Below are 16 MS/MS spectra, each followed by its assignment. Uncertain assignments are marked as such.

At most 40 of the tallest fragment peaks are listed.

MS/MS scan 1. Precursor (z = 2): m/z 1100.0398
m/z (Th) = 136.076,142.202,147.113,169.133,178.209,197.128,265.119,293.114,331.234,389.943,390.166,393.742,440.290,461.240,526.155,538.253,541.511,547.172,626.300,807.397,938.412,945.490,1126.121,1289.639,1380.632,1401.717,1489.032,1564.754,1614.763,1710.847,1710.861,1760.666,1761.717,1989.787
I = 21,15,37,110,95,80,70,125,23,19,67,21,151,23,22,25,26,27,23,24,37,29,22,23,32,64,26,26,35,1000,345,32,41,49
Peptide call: YEPVPPDIDDLGDIEAELAK [90%]
Intensity explained: 61%
Bond coverage: 8 of 19
Source protein: Protein piccolo-like (LOC113493897, A0A7E5VHF1)
Species: Trichoplusia ni
Marked peaks:
m/z 136.076: imm(Y)
m/z 147.113: y1
m/z 169.133: internal PV-CO
m/z 197.128: internal PV
m/z 265.119: a2
m/z 293.114: b2
m/z 331.234: y3
m/z 390.166: b3
m/z 538.253: internal PPDID
m/z 807.397: y15^2
m/z 945.490: y9
m/z 1401.717: y13
m/z 1710.847: y16

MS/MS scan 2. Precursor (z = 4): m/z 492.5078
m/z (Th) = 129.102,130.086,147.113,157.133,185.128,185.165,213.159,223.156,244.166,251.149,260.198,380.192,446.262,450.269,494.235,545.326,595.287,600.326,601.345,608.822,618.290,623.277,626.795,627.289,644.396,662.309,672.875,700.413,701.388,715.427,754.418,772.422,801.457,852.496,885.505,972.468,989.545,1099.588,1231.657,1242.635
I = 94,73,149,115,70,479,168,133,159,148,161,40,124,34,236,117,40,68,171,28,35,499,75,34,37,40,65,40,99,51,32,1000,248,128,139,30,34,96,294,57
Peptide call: HIENELNQHHAVVGEIK [99%]
Intensity explained: 47%
Bond coverage: 13 of 16
Source protein: Alpha-mannosidase (LOC113499077, A0A7E5W3N8)
Species: Trichoplusia ni
Marked peaks:
m/z 129.102: y1-H2O
m/z 130.086: y1-NH3
m/z 147.113: y1
m/z 223.156: a2
m/z 251.149: b2
m/z 260.198: y2
m/z 380.192: b3
m/z 446.262: y4
m/z 494.235: b4
m/z 545.326: y5
m/z 595.287: a5
m/z 618.290: b10-NH3^2
m/z 623.277: b5
m/z 626.795: b10^2
m/z 644.396: y6
m/z 662.309: b11^2
m/z 672.875: y12^2
m/z 715.427: y7
m/z 852.496: y8
m/z 989.545: y9
m/z 1099.588: y10-H2O
m/z 1231.657: y11

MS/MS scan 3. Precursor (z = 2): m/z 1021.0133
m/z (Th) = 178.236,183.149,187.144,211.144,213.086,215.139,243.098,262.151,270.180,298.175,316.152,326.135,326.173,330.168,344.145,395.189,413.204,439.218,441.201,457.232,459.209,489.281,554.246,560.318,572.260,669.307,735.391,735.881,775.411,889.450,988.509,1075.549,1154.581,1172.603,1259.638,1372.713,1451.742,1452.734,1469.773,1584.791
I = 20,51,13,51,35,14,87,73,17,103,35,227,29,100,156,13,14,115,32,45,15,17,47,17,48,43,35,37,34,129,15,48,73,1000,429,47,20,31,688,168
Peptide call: [Acetyl]-AETLDPLSPSVNSQANISR [99%]
Intensity explained: 97%
Bond coverage: 14 of 18
Source protein: Solute carrier family 12 member 9 (LOC113496262, A0A7E5VSC7)
Species: Trichoplusia ni
Marked peaks:
m/z 183.149: internal PL-CO
m/z 187.144: internal TL-CO
m/z 211.144: internal PL
m/z 213.086: internal DP
m/z 215.139: internal TL
m/z 243.098: b2
m/z 262.151: y2
m/z 298.175: internal PLS
m/z 316.152: a3
m/z 326.135: b3-H2O
m/z 326.173: internal LDP
m/z 330.168: internal TLD
m/z 344.145: b3
m/z 413.204: internal DPLS
m/z 439.218: b4-H2O
m/z 457.232: b4
m/z 459.209: internal ETLD
m/z 489.281: y4
m/z 554.246: b5-H2O
m/z 560.318: y5
m/z 572.260: b5
m/z 669.307: b6
m/z 735.391: y14^2
m/z 775.411: y7
m/z 889.450: y8
m/z 988.509: y9
m/z 1075.549: y10
m/z 1154.581: y11-H2O
m/z 1172.603: y11
m/z 1259.638: y12
m/z 1372.713: y13
m/z 1451.742: y14-H2O
m/z 1452.734: y14-NH3
m/z 1469.773: y14
m/z 1584.791: y15

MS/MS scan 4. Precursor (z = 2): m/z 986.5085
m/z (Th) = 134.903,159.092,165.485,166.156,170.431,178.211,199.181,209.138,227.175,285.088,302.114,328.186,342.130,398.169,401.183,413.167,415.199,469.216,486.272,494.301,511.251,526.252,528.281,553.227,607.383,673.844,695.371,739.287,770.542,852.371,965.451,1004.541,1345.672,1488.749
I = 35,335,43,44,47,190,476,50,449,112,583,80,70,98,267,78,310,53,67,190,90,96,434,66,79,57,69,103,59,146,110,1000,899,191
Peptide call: IIWDVPEDPNGEILAYK [90%]
Intensity explained: 77%
Bond coverage: 6 of 16
Marked peaks:
m/z 159.092: imm(W)
m/z 199.181: a2
m/z 227.175: b2
m/z 302.114: internal WD
m/z 342.130: internal PED
m/z 398.169: internal PNGE
m/z 401.183: internal WDV
m/z 415.199: internal IWD
m/z 494.301: y4
m/z 511.251: internal PNGEI
m/z 528.281: b4
m/z 553.227: internal PEDPN
m/z 607.383: y5
m/z 1004.541: y9
m/z 1345.672: y12

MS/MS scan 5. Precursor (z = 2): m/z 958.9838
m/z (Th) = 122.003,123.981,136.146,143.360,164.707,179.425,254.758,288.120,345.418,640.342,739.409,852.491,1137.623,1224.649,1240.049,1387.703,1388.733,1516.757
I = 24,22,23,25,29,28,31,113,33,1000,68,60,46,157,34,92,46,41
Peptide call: SEAIEYSGDLLVPPAEAR [90%]
Intensity explained: 84%
Bond coverage: 8 of 17
Source protein: Thioredoxin domain-containing protein 9 (LOC113491665, A0A7E5V8D0)
Species: Trichoplusia ni
Marked peaks:
m/z 288.120: b3
m/z 640.342: y6
m/z 739.409: y7
m/z 852.491: y8
m/z 1137.623: y11
m/z 1224.649: y12
m/z 1387.703: y13
m/z 1516.757: y14

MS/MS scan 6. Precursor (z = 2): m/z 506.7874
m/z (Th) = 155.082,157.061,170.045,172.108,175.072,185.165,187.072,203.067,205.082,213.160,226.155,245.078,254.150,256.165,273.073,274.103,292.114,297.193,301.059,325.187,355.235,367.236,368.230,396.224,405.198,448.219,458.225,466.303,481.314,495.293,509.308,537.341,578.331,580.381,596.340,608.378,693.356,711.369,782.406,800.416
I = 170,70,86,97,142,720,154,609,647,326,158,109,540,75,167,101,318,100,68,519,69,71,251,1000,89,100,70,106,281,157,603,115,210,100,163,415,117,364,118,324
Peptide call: VLPGVAALSDA [99%]
Intensity explained: 65%
Bond coverage: 7 of 10
Marked peaks:
m/z 185.165: a2
m/z 187.072: y2-H2O
m/z 205.082: y2
m/z 213.160: b2
m/z 254.150: internal PGV
m/z 256.165: internal AAL
m/z 274.103: y3-H2O
m/z 292.114: y3
m/z 325.187: internal PGVA
m/z 355.235: internal VAAL
m/z 367.236: b4
m/z 396.224: internal PGVAA
m/z 405.198: y4
m/z 458.225: y5-H2O
m/z 466.303: b5
m/z 509.308: internal PGVAAL
m/z 537.341: b6
m/z 580.381: a7
m/z 608.378: b7
m/z 782.406: y9-H2O
m/z 800.416: y9

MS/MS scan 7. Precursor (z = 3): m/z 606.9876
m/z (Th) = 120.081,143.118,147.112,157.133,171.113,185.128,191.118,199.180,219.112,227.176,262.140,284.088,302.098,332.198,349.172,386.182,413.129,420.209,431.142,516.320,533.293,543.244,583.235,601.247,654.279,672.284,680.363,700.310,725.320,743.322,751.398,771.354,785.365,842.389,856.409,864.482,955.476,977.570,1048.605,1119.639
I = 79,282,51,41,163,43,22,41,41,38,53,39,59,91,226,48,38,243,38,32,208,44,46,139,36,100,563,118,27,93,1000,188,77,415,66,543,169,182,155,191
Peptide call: AVEGDEVAALIAFLASDK [99%]
Intensity explained: 91%
Bond coverage: 13 of 17
Marked peaks:
m/z 120.081: imm(F)
m/z 143.118: a2
m/z 147.112: y1
m/z 157.133: internal AL-CO
m/z 171.113: b2
m/z 185.128: internal AL
m/z 191.118: internal AF-CO
m/z 199.180: internal LI-CO
m/z 219.112: internal AF
m/z 227.176: internal LI
m/z 262.140: y2
m/z 284.088: internal EGD-H2O
m/z 302.098: internal EGD
m/z 332.198: internal IAF
m/z 349.172: y3
m/z 420.209: y4
m/z 431.142: internal EGDE
m/z 533.293: y5
m/z 583.235: b6-H2O
m/z 601.247: b6
m/z 680.363: y6
m/z 700.310: b7
m/z 751.398: y7
m/z 771.354: b8
m/z 842.389: b9
m/z 864.482: y8
m/z 955.476: b10
m/z 977.570: y9
m/z 1048.605: y10
m/z 1119.639: y11

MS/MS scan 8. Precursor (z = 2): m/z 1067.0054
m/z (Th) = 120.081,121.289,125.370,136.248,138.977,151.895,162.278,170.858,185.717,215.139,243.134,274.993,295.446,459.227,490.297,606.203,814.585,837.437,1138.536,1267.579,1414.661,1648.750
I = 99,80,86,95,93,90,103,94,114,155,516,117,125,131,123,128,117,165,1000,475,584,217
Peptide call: IEIESFFEGEDFAETLTR [90%]
Intensity explained: 55%
Bond coverage: 5 of 17
Marked peaks:
m/z 120.081: imm(F)
m/z 215.139: a2
m/z 243.134: b2
m/z 490.297: y4
m/z 1138.536: y10
m/z 1267.579: y11
m/z 1648.750: y14

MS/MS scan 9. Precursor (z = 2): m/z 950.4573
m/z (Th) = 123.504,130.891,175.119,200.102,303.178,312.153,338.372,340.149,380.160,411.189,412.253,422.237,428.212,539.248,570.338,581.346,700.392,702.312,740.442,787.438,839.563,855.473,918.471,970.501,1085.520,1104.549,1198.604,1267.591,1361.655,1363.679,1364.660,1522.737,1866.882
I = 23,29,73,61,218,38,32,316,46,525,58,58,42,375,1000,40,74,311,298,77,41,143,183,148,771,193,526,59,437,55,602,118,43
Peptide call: [Gln->pyro-Glu]-QDLAQYIDDDGLPAVGAR [99%]
Intensity explained: 75%
Bond coverage: 11 of 17
Marked peaks:
m/z 175.119: y1
m/z 200.102: internal AQ
m/z 303.178: y3
m/z 312.153: a3
m/z 340.149: b3
m/z 411.189: b4
m/z 428.212: internal DLAQ
m/z 539.248: b5
m/z 570.338: y6
m/z 702.312: b6
m/z 740.442: y8
m/z 855.473: y9
m/z 970.501: y10
m/z 1085.520: y11
m/z 1198.604: y12
m/z 1361.655: y13

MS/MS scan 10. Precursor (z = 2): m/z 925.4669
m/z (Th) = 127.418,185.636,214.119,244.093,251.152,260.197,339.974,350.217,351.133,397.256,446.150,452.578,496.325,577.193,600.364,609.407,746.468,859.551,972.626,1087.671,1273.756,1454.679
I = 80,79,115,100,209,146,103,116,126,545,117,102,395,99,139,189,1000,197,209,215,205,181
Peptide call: MSDQDWDLIHLVHLK [99%]
Intensity explained: 71%
Bond coverage: 8 of 14
Marked peaks:
m/z 244.093: internal DQ
m/z 251.152: internal IH
m/z 260.197: y2
m/z 350.217: internal HLV
m/z 397.256: y3
m/z 446.150: internal SDQD
m/z 496.325: y4
m/z 577.193: b5
m/z 609.407: y5
m/z 746.468: y6
m/z 859.551: y7
m/z 1087.671: y9

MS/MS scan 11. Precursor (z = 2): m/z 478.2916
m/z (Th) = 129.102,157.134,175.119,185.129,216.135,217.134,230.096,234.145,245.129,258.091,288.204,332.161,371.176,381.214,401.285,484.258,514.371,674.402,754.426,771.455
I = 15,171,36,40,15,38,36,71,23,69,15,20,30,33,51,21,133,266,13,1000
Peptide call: ALPC[Carbamidomethyl]LLIR [99%]
Intensity explained: 90%
Bond coverage: 6 of 7
Marked peaks:
m/z 157.134: a2
m/z 175.119: y1
m/z 185.129: b2
m/z 230.096: internal PC[Carbamidomethyl]-CO
m/z 258.091: internal PC[Carbamidomethyl]
m/z 288.204: y2
m/z 371.176: internal LPC[Carbamidomethyl]
m/z 401.285: y3
m/z 484.258: internal LPC[Carbamidomethyl]L
m/z 514.371: y4
m/z 674.402: y5
m/z 754.426: y6-NH3
m/z 771.455: y6

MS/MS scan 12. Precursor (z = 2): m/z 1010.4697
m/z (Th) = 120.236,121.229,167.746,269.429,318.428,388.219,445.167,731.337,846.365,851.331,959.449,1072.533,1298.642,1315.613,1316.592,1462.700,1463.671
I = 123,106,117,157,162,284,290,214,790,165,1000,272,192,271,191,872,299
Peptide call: DSNQLFDQILDNNDSGPK [90%]
Intensity explained: 73%
Bond coverage: 8 of 17
Source protein: Centrosome-associated zinc finger protein CP190 (LOC113503303, A0A7E5WJU0)
Species: Trichoplusia ni
Marked peaks:
m/z 388.219: y4
m/z 445.167: b4
m/z 731.337: y7
m/z 846.365: y8
m/z 959.449: y9
m/z 1072.533: y10
m/z 1315.613: y12
m/z 1462.700: y13

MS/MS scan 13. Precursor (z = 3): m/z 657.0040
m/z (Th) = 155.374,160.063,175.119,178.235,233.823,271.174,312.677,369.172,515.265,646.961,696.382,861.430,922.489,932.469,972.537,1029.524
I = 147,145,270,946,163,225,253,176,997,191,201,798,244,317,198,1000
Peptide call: KAQQPAAASSPAGDVNSLEK [60%]
Marked peaks:
m/z 312.677: b6^2
m/z 515.265: y10^2
m/z 861.430: y8
m/z 932.469: y9
m/z 1029.524: y10

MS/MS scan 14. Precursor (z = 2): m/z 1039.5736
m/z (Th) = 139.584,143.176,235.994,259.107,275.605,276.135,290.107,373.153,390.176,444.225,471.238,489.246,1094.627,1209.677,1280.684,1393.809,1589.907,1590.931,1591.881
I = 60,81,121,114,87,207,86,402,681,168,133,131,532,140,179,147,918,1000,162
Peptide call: QFNVPVIADGGIQSVGHIVK [90%]
Intensity explained: 64%
Bond coverage: 6 of 19
Marked peaks:
m/z 259.107: b2-NH3
m/z 276.135: b2
m/z 373.153: b3-NH3
m/z 390.176: b3
m/z 471.238: b4-H2O
m/z 489.246: b4
m/z 1094.627: y11
m/z 1209.677: y12
m/z 1280.684: y13
m/z 1589.907: y16

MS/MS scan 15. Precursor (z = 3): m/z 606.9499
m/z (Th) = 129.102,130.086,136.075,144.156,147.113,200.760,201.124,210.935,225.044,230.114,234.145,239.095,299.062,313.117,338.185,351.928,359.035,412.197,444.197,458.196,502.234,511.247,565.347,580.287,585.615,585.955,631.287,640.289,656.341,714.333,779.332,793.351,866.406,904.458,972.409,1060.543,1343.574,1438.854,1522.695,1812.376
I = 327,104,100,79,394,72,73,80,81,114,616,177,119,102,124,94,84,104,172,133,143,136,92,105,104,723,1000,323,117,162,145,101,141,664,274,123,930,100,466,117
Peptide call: RMLDDM[Oxidation]HGLEELESK [90%]
Intensity explained: 51%
Bond coverage: 6 of 14
Marked peaks:
m/z 129.102: y1-H2O
m/z 130.086: y1-NH3
m/z 147.113: y1
m/z 234.145: y2
m/z 458.196: b7^2
m/z 585.615: parent-CH4SO^3
m/z 631.287: b5
m/z 793.351: b13^2
m/z 904.458: y8
m/z 972.409: b8
m/z 1343.574: b11

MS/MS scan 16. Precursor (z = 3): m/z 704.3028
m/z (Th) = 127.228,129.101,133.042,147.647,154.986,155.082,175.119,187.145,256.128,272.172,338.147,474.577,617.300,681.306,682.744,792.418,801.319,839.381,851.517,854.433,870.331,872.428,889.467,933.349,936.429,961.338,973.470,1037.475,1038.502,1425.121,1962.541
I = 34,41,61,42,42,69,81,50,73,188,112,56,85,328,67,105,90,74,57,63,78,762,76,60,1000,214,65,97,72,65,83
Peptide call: EAHFDSNC[Carbamidomethyl]ITPGTPFM[Oxidation]DR [90%]
Intensity explained: 66%
Bond coverage: 7 of 17
Marked peaks:
m/z 133.042: imm(C(cam))
m/z 155.082: internal PG
m/z 175.119: y1
m/z 256.128: internal TPG
m/z 338.147: b3
m/z 681.306: y5
m/z 801.319: b7
m/z 839.381: y7
m/z 872.428: y8-CH4SO
m/z 936.429: y8
m/z 973.470: y9-CH4SO
m/z 1037.475: y9

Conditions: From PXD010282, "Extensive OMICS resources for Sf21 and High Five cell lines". The study's record names Spodoptera frugiperda and Trichoplusia ni. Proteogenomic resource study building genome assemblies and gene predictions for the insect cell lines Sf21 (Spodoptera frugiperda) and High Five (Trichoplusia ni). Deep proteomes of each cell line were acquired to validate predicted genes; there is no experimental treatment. Proteolysis: trypsin. Where isotope peaks gave a fragment's charge, it was converted to its singly charged m/z.